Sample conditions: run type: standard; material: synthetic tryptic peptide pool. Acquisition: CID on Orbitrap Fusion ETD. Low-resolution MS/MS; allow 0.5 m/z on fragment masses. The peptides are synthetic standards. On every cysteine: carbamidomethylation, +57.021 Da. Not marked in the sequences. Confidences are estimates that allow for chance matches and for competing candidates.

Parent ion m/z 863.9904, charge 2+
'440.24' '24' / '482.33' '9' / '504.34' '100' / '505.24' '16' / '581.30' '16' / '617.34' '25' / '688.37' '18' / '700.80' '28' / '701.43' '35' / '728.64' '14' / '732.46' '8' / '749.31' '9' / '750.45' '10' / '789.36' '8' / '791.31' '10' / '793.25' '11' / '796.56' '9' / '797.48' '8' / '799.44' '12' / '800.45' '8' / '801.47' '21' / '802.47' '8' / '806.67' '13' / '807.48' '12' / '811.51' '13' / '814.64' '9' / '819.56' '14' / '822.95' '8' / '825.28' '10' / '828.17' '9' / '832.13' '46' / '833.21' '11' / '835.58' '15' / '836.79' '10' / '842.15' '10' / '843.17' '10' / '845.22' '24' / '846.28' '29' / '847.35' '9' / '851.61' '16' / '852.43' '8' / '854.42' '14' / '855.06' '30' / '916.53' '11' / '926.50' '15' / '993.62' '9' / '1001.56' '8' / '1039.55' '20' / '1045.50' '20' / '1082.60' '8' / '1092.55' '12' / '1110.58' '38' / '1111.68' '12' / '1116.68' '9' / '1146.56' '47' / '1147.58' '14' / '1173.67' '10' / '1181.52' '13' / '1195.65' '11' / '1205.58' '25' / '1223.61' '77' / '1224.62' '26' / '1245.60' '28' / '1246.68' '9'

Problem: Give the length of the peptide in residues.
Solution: It contains 16 residues.

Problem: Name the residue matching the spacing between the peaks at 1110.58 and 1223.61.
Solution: A residue mass of 113.08, that of leucine or isoleucine (L/I), matches the observed gap of 113.03.

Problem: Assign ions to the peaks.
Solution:
y4 504.34
y5 +L 617.34
y6 +A 688.37
y7 +I 801.47
y8 +D 916.53
y9 +E 1045.50
y10 +T 1146.56
y11 +V 1245.60
b5 482.33
b6 +V 581.30
b8 +TE 811.51
b9 +D 926.50
b10 +I 1039.55
b11 +A 1110.58
b12 +L 1223.61
b11-H2O 1092.55
b12-H2O 1205.58
parent-H2O^2+ 855.06
y4 M+1 505.24
y7 M+1 802.47
b11 M+1 1111.68
y10 M+1 1147.58
b12 M+1 1224.62
y11 M+1 1246.68

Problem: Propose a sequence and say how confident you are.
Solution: PGITLVTEDIALPLM[Oxidation]K 0.99

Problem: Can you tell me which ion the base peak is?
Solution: m/z 504.34 = y4; the last 4 residues (PLMK), charge 1+.

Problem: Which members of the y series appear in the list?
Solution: y4, y5, y6, y7, y8, y9, y10 and y11.

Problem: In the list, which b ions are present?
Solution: b5, b6, b8, b9, b10, b11 and b12.

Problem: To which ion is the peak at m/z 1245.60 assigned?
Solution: At m/z 1245.60 the ion is y11, which denotes the last 11 residues (VTEDIALPLMK), charge 1+.